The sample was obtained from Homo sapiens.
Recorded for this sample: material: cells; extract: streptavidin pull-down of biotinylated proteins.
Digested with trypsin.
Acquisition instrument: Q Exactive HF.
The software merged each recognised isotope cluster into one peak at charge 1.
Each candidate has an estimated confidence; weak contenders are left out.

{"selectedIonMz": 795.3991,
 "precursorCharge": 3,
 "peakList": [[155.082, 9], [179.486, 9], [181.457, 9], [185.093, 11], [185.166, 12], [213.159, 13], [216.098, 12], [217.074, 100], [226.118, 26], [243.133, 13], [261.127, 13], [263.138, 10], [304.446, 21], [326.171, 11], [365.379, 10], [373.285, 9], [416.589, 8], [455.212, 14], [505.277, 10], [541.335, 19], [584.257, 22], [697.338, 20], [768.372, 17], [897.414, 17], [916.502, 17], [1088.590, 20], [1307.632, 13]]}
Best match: DPLEEIAESSPQTAANSAAELLK, 0.90
Mods: none
Calculated mass: 2383.1755 Da
Share of listed intensity explained: 34%
Cleavages seen: 9 of 22
Organism: Homo sapiens
Observed mass: 2383.175 Da
Stretches of unproven order: D1-L3, S9-Q12, T13-A14, A15-E20, L21-K23
Matched peaks:
185.093 a2
326.171 b3
373.285 y3
455.212 b4
584.257 b5
697.338 b6
768.372 b7
897.414 b8
916.502 y9
1088.590 y11